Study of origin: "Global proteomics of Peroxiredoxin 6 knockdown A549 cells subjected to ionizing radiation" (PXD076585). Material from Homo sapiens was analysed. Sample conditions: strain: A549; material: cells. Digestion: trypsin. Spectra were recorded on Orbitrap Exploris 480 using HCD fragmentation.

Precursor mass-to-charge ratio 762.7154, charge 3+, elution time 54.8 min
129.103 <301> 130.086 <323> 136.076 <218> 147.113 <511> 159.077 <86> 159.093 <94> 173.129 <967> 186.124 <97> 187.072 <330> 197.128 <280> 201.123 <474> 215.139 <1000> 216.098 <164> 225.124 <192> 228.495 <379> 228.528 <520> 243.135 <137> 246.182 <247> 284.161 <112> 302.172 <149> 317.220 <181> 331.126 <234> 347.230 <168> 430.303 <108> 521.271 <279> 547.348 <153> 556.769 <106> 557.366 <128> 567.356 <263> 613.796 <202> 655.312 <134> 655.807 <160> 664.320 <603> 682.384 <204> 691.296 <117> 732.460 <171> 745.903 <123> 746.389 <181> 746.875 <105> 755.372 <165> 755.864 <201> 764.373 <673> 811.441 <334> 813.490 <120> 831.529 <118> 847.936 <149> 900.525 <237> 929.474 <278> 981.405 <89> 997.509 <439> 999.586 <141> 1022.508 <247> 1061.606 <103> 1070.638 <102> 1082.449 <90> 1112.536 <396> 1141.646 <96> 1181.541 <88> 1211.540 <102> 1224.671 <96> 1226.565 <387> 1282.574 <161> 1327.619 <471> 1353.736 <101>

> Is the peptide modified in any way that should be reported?
The answer is yes: carbamidomethylation on K14.

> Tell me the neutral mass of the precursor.
2285.124 Da [(m/z − 1.00728) × 3].

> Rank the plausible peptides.
ELGEYGFHEYTEVK(cam)TVTVK
Posterior probability: 0.90

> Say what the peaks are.
215.14 = a2, 147.11 = y1, 130.09 = y1-NH3, 129.10 = y1-H2O, 929.47 = y15++, 1022.51 = y17++, 246.18 = y2, 136.08 = Y immonium, 225.12 = b2-H2O, 732.46 = y6, 347.23 = y3, 547.35 = y5, 847.94 = y14++, 302.17 = int TVT, 243.14 = b2, 745.90 = y12++, 831.53 = y7, 284.16 = int TVT-H2O, 1061.61 = y9, 1353.74 = y11, 1224.67 = y10

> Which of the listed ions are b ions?
b2.

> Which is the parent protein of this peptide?
Aldehyde dehydrogenase 1A1 (ALDH1A1, P00352), residues 477 to 495.

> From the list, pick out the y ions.
y1, y2, y3, y5, y6, y7, y9, y10, y11, y12, y14, y15 and y17.

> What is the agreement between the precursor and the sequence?
The computed m/z is 762.7145; the error is therefore +1.2 ppm.